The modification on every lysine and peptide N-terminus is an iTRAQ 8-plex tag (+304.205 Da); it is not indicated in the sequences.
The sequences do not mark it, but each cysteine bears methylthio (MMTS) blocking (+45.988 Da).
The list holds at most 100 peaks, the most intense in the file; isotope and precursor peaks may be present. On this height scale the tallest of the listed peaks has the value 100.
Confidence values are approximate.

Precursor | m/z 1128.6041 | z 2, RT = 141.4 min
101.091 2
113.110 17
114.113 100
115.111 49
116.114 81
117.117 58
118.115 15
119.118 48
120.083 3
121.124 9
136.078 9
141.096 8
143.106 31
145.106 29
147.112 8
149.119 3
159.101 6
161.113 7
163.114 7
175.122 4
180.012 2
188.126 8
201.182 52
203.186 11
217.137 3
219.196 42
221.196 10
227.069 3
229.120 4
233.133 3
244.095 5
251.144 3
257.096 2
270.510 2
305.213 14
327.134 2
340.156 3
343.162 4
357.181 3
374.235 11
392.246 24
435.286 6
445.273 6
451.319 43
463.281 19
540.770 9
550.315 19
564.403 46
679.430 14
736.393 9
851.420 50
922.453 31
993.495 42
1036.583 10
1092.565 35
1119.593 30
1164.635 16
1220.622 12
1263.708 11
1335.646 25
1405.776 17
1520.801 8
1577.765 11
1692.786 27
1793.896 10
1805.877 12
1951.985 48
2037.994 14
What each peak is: 113.110 reporter ion | 114.113 reporter ion | 115.111 reporter ion | 116.114 reporter ion | 117.117 reporter ion | 118.115 reporter ion | 119.118 reporter ion | 229.120 internal DI | 305.213 whole tag | 343.162 internal VQD | 392.246 b1 | 435.286 a2 | 445.273 b2-H2O | 451.319 y1 | 463.281 b2 | 550.315 b3 | 564.403 y2 | 679.430 y3 | 736.393 b4 | 851.420 b5 | 922.453 b6 | 993.495 b7 | 1036.583 y6 | 1092.565 b8 | 1119.593 p-H2O^2+ | 1164.635 y7 | 1220.622 b9 | 1263.708 y8 | 1335.646 b10 | 1405.776 y10 | 1520.801 y11 | 1577.765 b12 | 1692.786 b13 | 1793.896 y13 | 1805.877 b14
Potential peptides: {"SASWDAAVQDIEDLK": "99%"}
Mods: only the fixed ones
Chemical formula: C85[13C]14H158N24[15N]2O33
Calculated monoisotopic mass: 2255.1895 Da
Error: +1.8 ppm
Share of listed intensity explained: 72%
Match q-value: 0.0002
Observed mass: 2255.194 Da

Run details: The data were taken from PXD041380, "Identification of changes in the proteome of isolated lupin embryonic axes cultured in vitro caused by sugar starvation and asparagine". Species listed for the study: Lupinus albus and Lupinus mutabilis. The sample: material: embryonic axes; time: 96 h in vitro culture; medium: Heller medium. Proteins were digested with trypsin. Spectra from Q Exactive.